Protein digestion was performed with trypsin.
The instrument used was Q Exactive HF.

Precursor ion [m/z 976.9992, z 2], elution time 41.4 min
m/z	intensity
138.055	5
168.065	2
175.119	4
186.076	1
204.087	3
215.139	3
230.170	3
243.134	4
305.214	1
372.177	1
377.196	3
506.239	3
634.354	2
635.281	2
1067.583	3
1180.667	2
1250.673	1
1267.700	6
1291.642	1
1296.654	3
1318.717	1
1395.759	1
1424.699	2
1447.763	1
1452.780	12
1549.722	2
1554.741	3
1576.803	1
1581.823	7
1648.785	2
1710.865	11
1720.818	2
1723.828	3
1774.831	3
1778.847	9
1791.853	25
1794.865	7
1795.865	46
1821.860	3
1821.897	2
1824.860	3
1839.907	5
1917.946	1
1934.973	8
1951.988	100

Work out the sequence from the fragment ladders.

The precursor at m/z 976.9992, charge 2+, has a neutral mass of 1951.984 Da.

With water plus a proton (19.018) as the starting point, the y ladder from the C-terminus reads:
y1 175.119: +156.101 = R
y3 377.196: +202.077 = maybe A + M, or D + S, or T + T; order not shown
y4 506.239: +129.043 = E
y5 635.281: +129.042 = E
y6 1067.583: +432.302 = K(+304.21)
y7 1180.667: +113.084 = L/I
y8 1267.700: +87.033 = S
y9 1395.759: +128.059 = Q
y10 1452.780: +57.021 = G
y11 1581.823: +129.043 = E
y12 1710.865: +129.042 = E
y13 1839.907: +129.042 = E
Interval from the last y ion to the full peptide (MH+): 113.08 = L/I

The b ladder begins at 1.007 (a proton) and is read from the N-terminus:
b2 243.134: +242.127 = maybe E + L/I; order not shown
b3 372.177: +129.043 = E
b ion 1318.717: +946.540 = an unresolved gap
b ion 1447.763: +129.046 = E
b ion 1576.803: +129.040 = E
What remains between the final b ion and the whole peptide (MH+, less water)? 358.18 = an unresolved gap

Reading, N- to C-terminus: LEEEGQSLK[+304.2071]EE(202.077 Da)R (unresolved stretches are given as masses). I and L are not distinguished.

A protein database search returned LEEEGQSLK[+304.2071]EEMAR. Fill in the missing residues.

202.077 Da is MA, whose residues add up to 202.078.
Peptide mass: 1951.985 Da (calculated).

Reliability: 99%
Identified fragments:
175.119	y1
215.139	a2
243.134	b2
305.214	tag ion
372.177	b3
377.196	y3
506.239	y4
634.354	y8^2
635.281	y5
1067.583	y6
1180.667	y7
1250.673	y8-NH3
1267.700	y8
1318.717	b9
1395.759	y9
1447.763	b10
1452.780	y10
1576.803	b11
1581.823	y11
1710.865	y12
1821.897	y13-H2O
1839.907	y13